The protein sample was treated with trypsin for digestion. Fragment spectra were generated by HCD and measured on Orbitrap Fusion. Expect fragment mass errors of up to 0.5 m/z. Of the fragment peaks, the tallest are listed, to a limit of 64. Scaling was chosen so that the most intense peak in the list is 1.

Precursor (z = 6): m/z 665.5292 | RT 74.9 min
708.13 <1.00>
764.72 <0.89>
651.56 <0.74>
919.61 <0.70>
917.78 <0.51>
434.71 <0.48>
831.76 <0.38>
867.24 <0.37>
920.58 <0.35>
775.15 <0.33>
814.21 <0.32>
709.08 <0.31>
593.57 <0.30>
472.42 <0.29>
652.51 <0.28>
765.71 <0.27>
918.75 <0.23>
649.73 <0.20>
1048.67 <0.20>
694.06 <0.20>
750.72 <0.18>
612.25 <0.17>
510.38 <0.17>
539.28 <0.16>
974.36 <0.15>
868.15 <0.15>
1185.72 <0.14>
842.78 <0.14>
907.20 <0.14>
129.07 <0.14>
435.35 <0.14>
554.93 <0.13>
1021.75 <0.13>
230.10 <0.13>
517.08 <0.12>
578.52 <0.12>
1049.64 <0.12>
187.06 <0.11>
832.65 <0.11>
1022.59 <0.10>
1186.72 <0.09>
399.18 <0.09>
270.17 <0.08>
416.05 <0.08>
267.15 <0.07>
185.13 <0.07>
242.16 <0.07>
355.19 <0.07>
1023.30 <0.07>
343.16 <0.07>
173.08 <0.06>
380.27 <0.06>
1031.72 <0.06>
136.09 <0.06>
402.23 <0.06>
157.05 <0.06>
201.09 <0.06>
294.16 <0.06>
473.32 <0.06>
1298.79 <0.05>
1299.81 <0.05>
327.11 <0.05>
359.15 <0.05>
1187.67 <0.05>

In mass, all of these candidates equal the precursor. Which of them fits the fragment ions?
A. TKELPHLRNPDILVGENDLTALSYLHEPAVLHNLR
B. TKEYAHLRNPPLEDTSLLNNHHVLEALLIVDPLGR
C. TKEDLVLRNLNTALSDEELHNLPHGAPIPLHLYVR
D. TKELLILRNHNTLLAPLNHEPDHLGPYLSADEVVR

It's A: TKELPHLRNPDILVGENDLTALSYLHEPAVLHNLR. Ion matches (b and y): 33 for A, 11 for B, 11 for C and 5 for D.

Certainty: 99%
Peak identities: 136.09 immonium Y, 157.05 y1-H2O, 230.10 b2, 327.11 y5(2+), 359.15 b3, 402.23 y3, 472.42 b4, 473.32 b4 iso1, 539.28 y4, 593.57 y10(2+), 651.56 b11(2+), 708.13 b12(2+), 764.72 b13(2+), 775.15 y13(2+), 814.21 b14(2+) or b22(3+), 831.76 y14(2+), 842.78 b15(2+), 867.24 y15(2+), 907.20 b16(2+), 917.78 y16(2+), 919.61 y8, 920.58 y8 iso1, 974.36 y17(2+), 1021.75 b18(2+), 1048.67 y9, 1049.64 y9 iso1, 1185.72 y10, 1298.79 y11, 1299.81 y11 iso1